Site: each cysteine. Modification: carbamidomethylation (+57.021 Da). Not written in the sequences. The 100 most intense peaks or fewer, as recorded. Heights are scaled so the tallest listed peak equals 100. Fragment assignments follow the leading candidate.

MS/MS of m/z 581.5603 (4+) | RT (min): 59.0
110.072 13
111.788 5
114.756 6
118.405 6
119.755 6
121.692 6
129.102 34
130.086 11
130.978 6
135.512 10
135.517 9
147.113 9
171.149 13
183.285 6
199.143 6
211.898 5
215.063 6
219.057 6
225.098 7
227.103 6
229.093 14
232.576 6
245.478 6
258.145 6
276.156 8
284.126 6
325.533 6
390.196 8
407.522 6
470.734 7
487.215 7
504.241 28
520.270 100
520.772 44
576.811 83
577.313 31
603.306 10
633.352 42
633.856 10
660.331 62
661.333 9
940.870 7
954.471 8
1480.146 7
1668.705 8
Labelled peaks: 147.113 -> y1 +K | 276.156 -> y2 +E | 390.196 -> y3 +N | 504.241 -> y4 +N | 603.306 -> y5 +V | 660.331 -> y6 +G | 199.143 -> b2 +VV | 520.270 -> b9++ | 576.811 -> b10++ +I | 633.352 -> b11++ +L | 129.102 -> y1-H2O | 130.086 -> y1-NH3 | 258.145 -> y2-H2O | 487.215 -> y4-NH3 | 171.149 -> a2 | 229.093 -> int NN | 110.072 -> imm(H) | 520.772 -> b9++ iso1 | 577.313 -> b10++ iso1 | 633.856 -> b11++ iso1 | 661.333 -> y6 iso1
Leading candidate: VVDHFGRLDILVNNAGVNNEK [99%]
Elemental formula: C101H163N31O32; Calculated mass: 2322.2080 Da; Mass error: +1.7 ppm; Bond coverage: 10 of 20; Protein: 15-hydroxyprostaglandin dehydrogenase [NAD(+)] (Hpgd, Q8VCC1); Location: 78-98; Taxon: Mus musculus; Observed mass: 2322.212 Da

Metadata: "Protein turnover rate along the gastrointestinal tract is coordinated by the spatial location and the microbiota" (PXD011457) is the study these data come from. Sample: Mus musculus. Experimental condition: fraction: SAX fraction pH 3. Protein digestion was performed with trypsin. Fragmentation type: HCD.